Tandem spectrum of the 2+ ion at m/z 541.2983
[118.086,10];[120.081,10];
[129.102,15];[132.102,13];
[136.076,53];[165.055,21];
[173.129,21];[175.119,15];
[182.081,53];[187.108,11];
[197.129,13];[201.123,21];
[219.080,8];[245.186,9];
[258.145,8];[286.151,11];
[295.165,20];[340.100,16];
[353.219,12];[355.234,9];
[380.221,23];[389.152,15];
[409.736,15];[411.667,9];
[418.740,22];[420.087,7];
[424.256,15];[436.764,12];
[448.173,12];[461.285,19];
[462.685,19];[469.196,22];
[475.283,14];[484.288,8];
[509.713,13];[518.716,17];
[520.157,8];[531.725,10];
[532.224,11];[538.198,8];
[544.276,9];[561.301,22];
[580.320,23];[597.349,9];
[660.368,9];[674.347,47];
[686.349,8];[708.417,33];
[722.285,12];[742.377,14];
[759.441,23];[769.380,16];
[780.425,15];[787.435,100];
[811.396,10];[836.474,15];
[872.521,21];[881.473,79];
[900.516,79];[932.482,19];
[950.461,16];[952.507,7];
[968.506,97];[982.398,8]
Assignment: ISTTRDILY
P(correct): 0.99
Elemental formula: C48H80N12O16 | Theoretical neutral mass: 1080.5815 Da | Mass error: +0.5 ppm | Matched intensity: 48% | Cleavages seen: 6 of 8 | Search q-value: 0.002 | From protein: Zinc finger protein ZFPM1 (ZFPM1, Q8IX07) | Location: 356-364 | Species: Homo sapiens | Measured neutral mass: 1080.582 Da | Order not shown by the fragments: T4-D6
Peaks accounted for:
y1 182.081
y2 295.165
y6 780.425
y7 881.473
y8 968.506
b2 201.123
b6 674.347
b7 787.435
b8 900.516
a2 173.129
a7 759.441
a8 872.521
imm(Y) 136.076

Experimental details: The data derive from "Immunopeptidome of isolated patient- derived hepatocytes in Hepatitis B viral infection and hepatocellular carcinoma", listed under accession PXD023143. Source species: Homo sapiens. Conditions of this sample: extract: HLA-I bound peptides (immunoprecipitation). Enzyme field: none; sample not digested. The mass spectrometer used was Orbitrap Fusion Lumos, with HCD as the fragmentation method.